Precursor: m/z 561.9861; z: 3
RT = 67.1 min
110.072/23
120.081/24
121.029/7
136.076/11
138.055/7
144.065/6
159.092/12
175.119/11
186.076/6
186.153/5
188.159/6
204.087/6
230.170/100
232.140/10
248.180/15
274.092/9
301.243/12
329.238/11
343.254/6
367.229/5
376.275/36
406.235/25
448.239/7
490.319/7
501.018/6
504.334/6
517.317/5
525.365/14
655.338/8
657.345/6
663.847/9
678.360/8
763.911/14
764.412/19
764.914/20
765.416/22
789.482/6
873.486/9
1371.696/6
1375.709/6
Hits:
1) [+229.1629]-VTSIQDWVQK[+229.1629] with a sodium ion in place of a proton (+21.982 Da) (unlocalised) (90%)
Source protein: Haptoglobin (HP, P00738); Taxon: Homo sapiens
Fragment matches:
mz,ion
159.092,imm W
230.170,whole tag
301.243,a1+
329.238,b1+
376.275,y1+
504.334,y2+
517.317,b3+
678.360,y9++
789.482,y4+

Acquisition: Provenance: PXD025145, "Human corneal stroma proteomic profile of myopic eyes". Sample organism: Homo sapiens. Sample details: run type: fraction series; material: corneal stroma tissue (surgical lenticule); clinical group: myopia; tmt channels: low myopia (3 pools) and high myopia (3 pools); fraction: fraction 14. Protease for the digest: trypsin. Precursors were fragmented using HCD; instrument: Q Exactive.